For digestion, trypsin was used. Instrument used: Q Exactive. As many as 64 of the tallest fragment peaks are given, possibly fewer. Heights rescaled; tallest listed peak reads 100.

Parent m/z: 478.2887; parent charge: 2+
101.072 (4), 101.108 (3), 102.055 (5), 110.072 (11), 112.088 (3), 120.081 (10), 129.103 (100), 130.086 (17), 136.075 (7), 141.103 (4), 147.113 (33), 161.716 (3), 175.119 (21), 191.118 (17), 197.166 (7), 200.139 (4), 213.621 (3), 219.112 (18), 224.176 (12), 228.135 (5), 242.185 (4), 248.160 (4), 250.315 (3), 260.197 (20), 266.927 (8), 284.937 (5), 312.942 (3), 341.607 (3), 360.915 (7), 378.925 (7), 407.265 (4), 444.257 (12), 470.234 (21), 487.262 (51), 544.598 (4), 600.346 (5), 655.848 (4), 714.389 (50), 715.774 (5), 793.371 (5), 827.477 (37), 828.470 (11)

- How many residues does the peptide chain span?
  A total of 8 residues.

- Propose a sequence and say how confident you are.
  KLNLPSQR, almost certain

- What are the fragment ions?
  imm(Q) = 101.072, a1 = 101.108, imm(R-NH3) = 112.088, y1 = 175.119, b2-H2O = 224.176, b2 = 242.185, y4-NH3 = 470.234, y4 = 487.262, y5 = 600.346, y6 = 714.389, y7 = 827.477

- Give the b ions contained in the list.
  b2.

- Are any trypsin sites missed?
  1, located after K1.

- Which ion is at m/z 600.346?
  m/z 600.346 = y5; the last 5 residues (LPSQR), charge 1+.